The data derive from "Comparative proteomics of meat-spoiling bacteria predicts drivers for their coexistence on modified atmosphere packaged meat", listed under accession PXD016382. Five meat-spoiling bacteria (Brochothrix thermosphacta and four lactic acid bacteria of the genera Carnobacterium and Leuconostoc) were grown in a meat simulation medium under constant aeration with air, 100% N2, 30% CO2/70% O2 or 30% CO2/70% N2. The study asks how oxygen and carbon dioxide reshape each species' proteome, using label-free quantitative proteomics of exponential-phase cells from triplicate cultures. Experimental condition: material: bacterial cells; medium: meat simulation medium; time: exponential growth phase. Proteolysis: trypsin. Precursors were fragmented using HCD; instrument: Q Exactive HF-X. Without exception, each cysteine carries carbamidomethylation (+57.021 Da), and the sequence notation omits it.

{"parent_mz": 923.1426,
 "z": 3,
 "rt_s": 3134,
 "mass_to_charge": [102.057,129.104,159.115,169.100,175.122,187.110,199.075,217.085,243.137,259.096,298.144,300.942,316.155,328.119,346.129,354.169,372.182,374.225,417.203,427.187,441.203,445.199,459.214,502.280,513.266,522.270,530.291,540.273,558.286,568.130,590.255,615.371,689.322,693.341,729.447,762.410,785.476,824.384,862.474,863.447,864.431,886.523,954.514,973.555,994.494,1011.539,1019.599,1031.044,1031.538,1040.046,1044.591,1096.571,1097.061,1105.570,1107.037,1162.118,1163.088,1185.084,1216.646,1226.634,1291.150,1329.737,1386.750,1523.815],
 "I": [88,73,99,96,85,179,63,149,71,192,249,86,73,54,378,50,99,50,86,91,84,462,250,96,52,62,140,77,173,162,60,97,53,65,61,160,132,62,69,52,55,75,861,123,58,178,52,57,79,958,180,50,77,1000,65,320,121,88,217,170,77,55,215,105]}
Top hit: VSEEIMGNPSSLHGLGDASTGLLQQAR
Conf.: 99%
Also possible: none found
Modifications: none; Molecular formula: C115H191N35O42S; Monoisotopic mass: 2766.3607 Da; Explained intensity: 87%; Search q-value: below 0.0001; Measured neutral mass: 2766.406 Da; Stretches of unproven order: V1-S2, P9-S10, S11-L12, G16-D17, G21-L22, Q25-A26
Fragment annotation:
* 175.12 = y1
* 374.23 = y3
* 502.28 = y4
* 615.37 = y5
* 785.48 = y7
* 886.52 = y8
* 973.56 = y9
* 1044.59 = y10
* 1216.65 = y12
* 1329.74 = y13
* 1386.75 = y14
* 1523.82 = y15
* 762.41 = y15++
* 862.47 = y17++
* 954.51 = y19++
* 1011.54 = y20++
* 1040.05 = y21++
* 1105.57 = y22++
* 1162.12 = y23++
* 1226.63 = y24++
* 1291.15 = y25++
* 187.11 = b2
* 316.16 = b3
* 445.20 = b4
* 558.29 = b5
* 689.32 = b6
* 1031.04 = y21-H2O++
* 1031.54 = y21-NH3++
* 1096.57 = y22-H2O++
* 1097.06 = y22-NH3++
* 169.10 = b2-H2O
* 298.14 = b3-H2O
* 427.19 = b4-H2O
* 540.27 = b5-H2O
* 159.12 = a2
* 417.20 = a4
* 530.29 = a5
* 199.08 = int. SE-H2O
* 217.09 = int. SE
* 243.14 = int. EI
* 259.10 = int. EE
* 328.12 = int. SEE-H2O
* 346.13 = int. SEE
* 354.17 = int. EEI-H2O
* 372.18 = int. EEI
* 459.21 = int. SEEI
* 102.06 = immonium E